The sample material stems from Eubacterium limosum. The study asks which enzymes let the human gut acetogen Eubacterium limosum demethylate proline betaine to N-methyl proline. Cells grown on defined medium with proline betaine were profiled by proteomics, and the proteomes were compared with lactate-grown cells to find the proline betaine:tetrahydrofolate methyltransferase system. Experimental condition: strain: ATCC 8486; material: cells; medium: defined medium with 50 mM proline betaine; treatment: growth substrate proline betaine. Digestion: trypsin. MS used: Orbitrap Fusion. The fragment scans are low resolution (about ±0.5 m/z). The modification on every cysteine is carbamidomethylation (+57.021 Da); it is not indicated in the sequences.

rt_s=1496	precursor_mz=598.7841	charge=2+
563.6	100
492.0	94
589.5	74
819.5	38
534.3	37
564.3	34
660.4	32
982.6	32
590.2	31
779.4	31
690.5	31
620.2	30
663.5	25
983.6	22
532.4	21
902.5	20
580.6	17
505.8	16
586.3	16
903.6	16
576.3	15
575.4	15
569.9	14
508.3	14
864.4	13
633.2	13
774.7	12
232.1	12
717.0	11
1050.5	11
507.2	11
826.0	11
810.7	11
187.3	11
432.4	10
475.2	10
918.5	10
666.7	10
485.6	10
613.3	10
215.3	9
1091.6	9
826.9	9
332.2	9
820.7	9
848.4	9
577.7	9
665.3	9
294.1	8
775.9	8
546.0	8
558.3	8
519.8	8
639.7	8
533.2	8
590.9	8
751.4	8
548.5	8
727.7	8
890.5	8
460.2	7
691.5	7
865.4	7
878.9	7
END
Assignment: DVYEGVNLCK (confident, 99%)
Matched intensity: 39% | Cleavages seen: 7 of 9 | Order not fixed by the main ion series: D1-V2, N7-L8
Ion assignments: 187.3 (a2) | 215.3 (b2) | 492.0 (y8^2) | 507.2 (b4) | 534.3 (y4) | 564.3 (b5) | 589.5 (parent-H2O^2) | 663.5 (b6) | 690.5 (y6) | 691.5 (y6 isotope) | 819.5 (y7) | 890.5 (b8) | 982.6 (y8) | 983.6 (y8 isotope) | 1050.5 (b9)